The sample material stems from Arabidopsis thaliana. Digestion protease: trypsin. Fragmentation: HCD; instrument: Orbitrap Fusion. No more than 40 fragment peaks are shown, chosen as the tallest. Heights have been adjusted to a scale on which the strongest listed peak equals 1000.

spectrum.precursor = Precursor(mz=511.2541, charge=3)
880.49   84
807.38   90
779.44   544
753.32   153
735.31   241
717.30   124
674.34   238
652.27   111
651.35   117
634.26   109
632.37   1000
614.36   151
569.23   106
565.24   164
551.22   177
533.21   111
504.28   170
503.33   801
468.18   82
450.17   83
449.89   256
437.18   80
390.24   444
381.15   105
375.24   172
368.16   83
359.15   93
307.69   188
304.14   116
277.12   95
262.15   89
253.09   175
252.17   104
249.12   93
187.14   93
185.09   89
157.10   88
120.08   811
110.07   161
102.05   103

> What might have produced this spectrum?
SPHDQSTFEISRK
Probability: 99%
Alternatives: none

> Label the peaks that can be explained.
102.05,Imm-E
110.07,Imm-H
120.08,Imm-F
157.10,a2
185.09,b2
249.12,TF internal
252.17,y4 2+
253.09,HD internal
277.12,FE internal
304.14,b3-H2O
307.69,y5-H2O 2+
368.16,b7-H2O 2+
381.15,HDQ internal
390.24,y3
437.18,b4
449.89,y11 3+
468.18,HDQS internal
503.33,y4
565.24,b5
614.36,y5-H2O
632.37,y5
634.26,b6-H2O
652.27,b6
674.34,y11 2+
735.31,b7-H2O
753.32,b7
779.44,y6
880.49,y7